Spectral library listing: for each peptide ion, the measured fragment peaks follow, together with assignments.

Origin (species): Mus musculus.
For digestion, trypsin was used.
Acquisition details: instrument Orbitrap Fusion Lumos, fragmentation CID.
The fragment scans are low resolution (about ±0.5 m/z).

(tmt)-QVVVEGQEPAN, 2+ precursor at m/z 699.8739
301.0	13	y3
316.0	2	?
358.1	2	b1
359.1	11	?
376.4	2	?
413.0	9	y4-NH3
428.7	3	?
430.1	2	y4
431.1	6	?
474.1	16	?
498.2	6	?
516.3	10	?
523.3	2	?
526.1	17	?
538.2	2	b3-H2O
544.2	25	?
549.9	3	?
556.3	3	b3
561.5	2	?
576.8	2	?
577.8	5	?
598.4	4	?
607.2	10	?
609.0	2	?
615.2	3	y6
622.2	2	?
630.3	8	?
632.2	2	?
633.8	7	?
635.9	2	?
650.0	2	?
650.8	2	?
655.3	8	b4
659.5	2	?
660.2	2	?
667.4	4	?
668.4	16	?
672.8	4	?
678.4	17	?
682.0	7	?
683.1	5	?
684.1	2	?
684.9	5	?
688.3	7	?
691.0	15	precursor-H2O++
722.0	2	?
733.9	2	?
744.2	7	y7
756.2	2	?
759.1	3	?
770.4	2	?
784.3	4	b5
809.4	2	?
843.2	2	y8
855.6	2	?
856.3	100	?
857.3	3	?
908.4	3	?
926.3	13	?
969.5	11	b7
1041.2	5	?
1084.2	6	?
1098.4	33	b8
1213.3	5	?
Est. probability: 99%

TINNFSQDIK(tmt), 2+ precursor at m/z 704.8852
343.2	4	?
376.1	28	y1
377.1	3	y1 isotope
391.2	3	?
419.0	3	?
489.2	9	y2
506.2	4	?
544.8	2	?
556.2	2	?
563.0	2	?
572.0	2	b5-H2O
573.0	7	b5-NH3
589.2	5	?
590.1	11	b5
597.8	25	y8++
604.4	13	y3
614.2	2	?
616.1	3	?
616.9	6	?
625.9	100	?
628.3	19	?
634.2	6	?
651.1	3	?
652.5	3	?
659.2	3	b6-H2O
660.1	3	b6-NH3
664.3	5	?
669.1	7	?
673.0	14	?
674.0	6	?
677.3	5	?
682.8	3	?
683.8	4	?
685.3	4	?
686.6	6	?
687.3	8	?
688.3	6	?
689.0	2	?
693.0	4	?
694.4	2	?
696.1	28	?
732.3	8	y4
763.2	3	?
770.3	3	?
775.2	10	?
776.2	3	?
781.3	14	?
801.8	3	?
819.4	32	y5
820.3	4	y5 isotope
846.1	3	?
903.4	11	?
920.1	3	?
966.2	7	?
967.4	2	?
990.3	7	?
991.4	2	?
998.3	3	?
1015.2	5	?
1016.1	5	?
1033.3	6	b9
1080.0	2	?
1194.3	3	?
1250.5	3	?
Est. probability: 99%

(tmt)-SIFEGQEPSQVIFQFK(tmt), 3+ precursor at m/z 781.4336
313.1	3	?
376.2	19	y1
377.3	2	y1 isotope
489.2	3	?
510.8	2	?
523.3	24	y2
524.3	7	y2 isotope
525.2	3	?
577.4	3	b3
602.3	7	?
611.3	2	?
618.5	3	?
651.4	14	y3
652.4	8	?
653.5	2	?
654.5	2	?
657.8	5	b10-H2O++
658.6	3	?
659.3	2	?
662.2	16	y9++
667.1	8	?
672.4	2	?
680.3	2	?
680.9	2	?
689.5	3	?
702.6	4	?
706.2	4	b4
707.5	6	b11-H2O++
708.4	2	?
715.4	3	?
716.7	100	b11++
727.0	4	?
744.4	2	?
746.1	2	?
759.0	4	?
760.4	3	?
763.6	5	?
764.5	3	?
772.7	4	?
798.4	18	y4
799.5	9	y4 isotope
800.7	5	?
828.0	6	?
846.8	15	b13++
855.4	3	?
863.6	5	?
891.4	6	b6
892.4	2	b6 isotope
893.5	2	?
911.1	17	?
912.4	10	?
913.4	2	?
928.0	6	?
933.4	2	?
934.3	2	?
984.4	59	b15++
1010.4	2	?
1011.4	2	?
1020.3	19	b7
1021.4	12	b7 isotope
1204.3	2	?
1332.5	2	b10
1431.4	2	?
1432.4	2	?
Est. probability: 99%

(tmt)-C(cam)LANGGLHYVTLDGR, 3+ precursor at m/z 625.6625
232.0	17	y2
233.0	2	?
301.0	2	?
376.2	3	?
377.1	2	?
406.0	2	?
447.3	7	?
448.6	5	?
460.1	2	y4
462.6	8	?
463.7	2	?
480.8	12	y8++
504.3	2	?
512.9	9	?
517.8	3	?
519.1	11	?
519.9	7	?
527.0	36	b8++
534.6	3	?
543.1	9	?
561.2	7	y5
562.2	5	?
574.3	3	b3
575.5	6	?
576.4	9	?
581.4	4	?
594.6	12	y11++
599.4	2	?
605.7	2	?
608.4	29	b9++
609.4	3	?
610.2	6	?
611.4	3	?
613.3	3	?
617.0	17	?
619.9	8	?
633.2	3	?
644.4	3	?
658.0	16	b10++
658.9	3	?
660.3	14	y6
661.4	5	y6 isotope
699.2	4	?
700.1	6	?
708.7	8	?
714.5	8	?
715.2	5	?
725.3	4	?
726.2	2	?
729.3	2	?
741.9	2	?
750.5	4	?
756.0	2	?
802.3	7	b6
803.2	2	b6 isotope
813.9	8	b13-NH3++ or b13-H2O++
822.8	100	b13++
824.4	13	?
825.5	2	?
860.5	4	?
915.3	14	b7
916.4	15	?
960.3	3	y8
961.3	3	?
Est. probability: 99%

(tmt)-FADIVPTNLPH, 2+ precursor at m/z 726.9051
234.9	14	y2-H2O
253.0	18	y2
375.9	8	?
427.4	9	?
495.3	6	?
535.5	6	?
544.3	7	?
563.2	21	b3
564.1	6	?
571.3	18	?
572.4	8	?
600.8	12	?
602.4	7	?
609.8	9	?
611.7	52	?
632.1	8	?
635.6	8	?
636.6	6	?
645.2	8	?
654.4	10	?
657.6	6	?
660.0	7	?
663.6	6	?
664.8	6	?
668.3	71	?
669.0	6	?
672.1	7	?
674.2	12	?
676.2	18	b4
678.3	39	y6
683.3	12	?
692.2	12	?
694.4	8	?
695.7	13	?
703.6	8	?
705.5	17	?
709.0	12	?
709.7	7	?
711.5	9	?
714.4	11	?
715.4	7	?
717.8	75	precursor-H2O++
718.5	21	?
740.7	6	?
765.2	8	?
775.3	70	b5
781.3	6	?
800.0	6	?
821.5	8	?
822.5	7	?
843.6	9	?
881.3	12	?
882.3	6	?
890.4	15	y8
892.5	10	?
901.9	6	?
908.2	12	?
909.4	22	?
910.2	7	?
916.7	17	?
917.5	7	?
1010.9	7	?
1087.5	15	b8
1200.6	100	b9
Est. probability: 98%

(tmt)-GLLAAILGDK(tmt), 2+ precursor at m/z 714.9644
376.2	100	y1
400.3	27	b2
447.2	29	?
513.3	35	b3
520.4	22	?
548.3	57	y3
561.6	43	?
570.7	25	?
575.0	18	?
584.3	43	b4
594.1	16	?
595.0	17	?
601.6	74	?
611.5	22	?
615.2	15	?
616.6	19	?
624.2	34	?
625.9	48	?
633.2	18	?
635.0	15	?
636.3	19	?
641.0	40	?
643.1	16	?
648.9	35	?
649.9	19	?
650.9	26	?
655.4	49	b5
658.5	67	?
661.2	70	y4
665.4	24	?
671.0	29	?
672.1	15	?
675.3	24	?
679.5	51	?
687.1	23	?
691.4	78	?
692.8	21	?
693.9	15	?
697.3	71	?
698.2	17	?
700.0	19	?
703.4	61	?
705.8	39	precursor-H2O++
706.4	43	?
734.8	19	?
762.3	43	?
768.5	43	b6
774.5	32	y5
784.4	18	?
789.5	25	?
791.2	17	?
840.2	17	?
845.6	50	y6
848.8	28	?
875.7	38	?
881.6	46	b7
884.5	77	?
916.4	40	y7
933.4	28	?
941.5	18	?
1029.4	20	y8
1039.3	16	?
1053.6	89	b9
1273.3	16	?
Est. probability: 99%